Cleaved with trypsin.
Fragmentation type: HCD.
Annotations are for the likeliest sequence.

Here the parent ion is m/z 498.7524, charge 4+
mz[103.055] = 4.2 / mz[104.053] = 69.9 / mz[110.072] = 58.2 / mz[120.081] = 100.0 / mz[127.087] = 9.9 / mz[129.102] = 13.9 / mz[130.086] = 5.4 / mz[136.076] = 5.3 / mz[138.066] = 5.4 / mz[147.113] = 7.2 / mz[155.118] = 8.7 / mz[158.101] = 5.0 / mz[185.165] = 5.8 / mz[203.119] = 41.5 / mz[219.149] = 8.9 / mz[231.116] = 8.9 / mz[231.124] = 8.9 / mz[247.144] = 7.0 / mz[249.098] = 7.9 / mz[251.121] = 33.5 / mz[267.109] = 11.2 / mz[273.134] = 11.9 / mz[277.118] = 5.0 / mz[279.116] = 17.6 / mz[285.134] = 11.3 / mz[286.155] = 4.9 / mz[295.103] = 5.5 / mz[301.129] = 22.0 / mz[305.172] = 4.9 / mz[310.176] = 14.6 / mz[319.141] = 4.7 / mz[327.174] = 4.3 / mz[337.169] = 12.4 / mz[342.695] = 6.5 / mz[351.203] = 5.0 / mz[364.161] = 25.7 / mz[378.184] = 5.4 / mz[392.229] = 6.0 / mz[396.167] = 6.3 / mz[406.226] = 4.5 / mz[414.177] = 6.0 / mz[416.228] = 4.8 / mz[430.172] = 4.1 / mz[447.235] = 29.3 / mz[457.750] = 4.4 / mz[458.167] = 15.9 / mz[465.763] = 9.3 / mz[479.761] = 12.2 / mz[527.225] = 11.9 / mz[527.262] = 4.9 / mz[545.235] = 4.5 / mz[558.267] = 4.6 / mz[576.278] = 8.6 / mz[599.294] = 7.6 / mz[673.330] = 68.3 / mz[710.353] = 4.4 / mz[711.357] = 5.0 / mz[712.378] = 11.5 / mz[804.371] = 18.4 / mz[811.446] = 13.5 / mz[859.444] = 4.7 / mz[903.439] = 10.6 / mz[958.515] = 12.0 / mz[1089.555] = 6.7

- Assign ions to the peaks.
  immonium F at 120.081, immonium M at 104.053, y5 at 673.330, immonium H at 110.072, internal FM-CO at 251.121, y3 at 447.235, internal PEH at 364.161, internal HY at 301.129, y6 at 804.371, internal FM at 279.116, y2 at 310.176, y1-H2O at 129.102, b7 at 811.446, y5++ at 337.169, b8++ at 479.761, b8 at 958.515, internal PEHY at 527.225, internal HY-CO at 273.134, b6 at 712.378, internal HF at 285.134, internal EH at 267.109, y7 at 903.439, internal MV at 231.116, internal VF-CO at 219.149, y4 at 576.278, internal EH-H2O at 249.098, b5 at 599.294, y1 at 147.113, internal VF at 247.144, b9 at 1089.555, internal HFE-H2O at 396.167, internal HFE at 414.177, y1-NH3 at 130.086, internal VFM at 378.184, immonium Y at 136.076, internal FE at 277.118, b3-H2O at 305.172, internal HFEL at 527.262, y4-H2O at 558.267, b7++ at 406.226, internal EHY at 430.172

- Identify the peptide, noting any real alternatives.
  GKHFELVFMVMPEHYK - very strong